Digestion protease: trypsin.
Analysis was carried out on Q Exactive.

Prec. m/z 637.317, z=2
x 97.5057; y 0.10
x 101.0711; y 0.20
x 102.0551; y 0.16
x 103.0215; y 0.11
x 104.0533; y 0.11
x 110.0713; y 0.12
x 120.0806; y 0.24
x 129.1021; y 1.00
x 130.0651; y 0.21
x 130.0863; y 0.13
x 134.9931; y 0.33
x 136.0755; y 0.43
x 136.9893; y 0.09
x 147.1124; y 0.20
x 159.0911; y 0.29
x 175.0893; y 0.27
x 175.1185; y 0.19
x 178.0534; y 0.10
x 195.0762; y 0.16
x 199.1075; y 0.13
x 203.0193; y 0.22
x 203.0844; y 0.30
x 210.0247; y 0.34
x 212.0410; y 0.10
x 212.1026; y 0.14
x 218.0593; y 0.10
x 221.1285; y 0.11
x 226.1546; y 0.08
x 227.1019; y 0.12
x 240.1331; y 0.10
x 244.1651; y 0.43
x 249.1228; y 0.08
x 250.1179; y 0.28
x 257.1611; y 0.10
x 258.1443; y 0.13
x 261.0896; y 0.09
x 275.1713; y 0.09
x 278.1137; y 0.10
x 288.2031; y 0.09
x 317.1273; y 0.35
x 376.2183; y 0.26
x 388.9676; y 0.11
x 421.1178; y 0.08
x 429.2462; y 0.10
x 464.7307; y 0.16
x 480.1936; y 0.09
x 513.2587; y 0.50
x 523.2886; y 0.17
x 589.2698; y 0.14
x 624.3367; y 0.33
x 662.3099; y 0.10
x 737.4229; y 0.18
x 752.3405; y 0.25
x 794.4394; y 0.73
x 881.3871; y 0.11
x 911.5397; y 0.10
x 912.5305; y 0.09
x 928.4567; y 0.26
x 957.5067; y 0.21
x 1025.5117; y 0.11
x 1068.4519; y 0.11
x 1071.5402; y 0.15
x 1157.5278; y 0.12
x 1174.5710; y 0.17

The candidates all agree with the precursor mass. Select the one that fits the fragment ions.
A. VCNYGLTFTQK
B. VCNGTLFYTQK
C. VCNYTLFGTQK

Option: A; peptide: VCNYGLTFTQK. Compare the matched b and y ions: 13 for A, 8 for B and 10 for C.

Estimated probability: 0.99
Marked peaks: 147.1124 [y1] | 275.1713 [y2] | 376.2183 [y3] | 523.2886 [y4] | 624.3367 [y5] | 737.4229 [y6] | 794.4394 [y7] | 957.5067 [y8] | 1071.5402 [y9] | 1174.5710 [y10] | 203.0844 [b2] | 317.1273 [b3] | 480.1936 [b4] | 129.1021 [y1-H2O] | 130.0863 [y1-NH3] | 257.1611 [y2-H2O] | 258.1443 [y2-NH3] | 1157.5278 [y10-NH3] | 881.3871 [b8-NH3] | 175.0893 [a2] | 101.0711 [immonium Q] | 120.0806 [immonium F] | 136.0755 [immonium Y]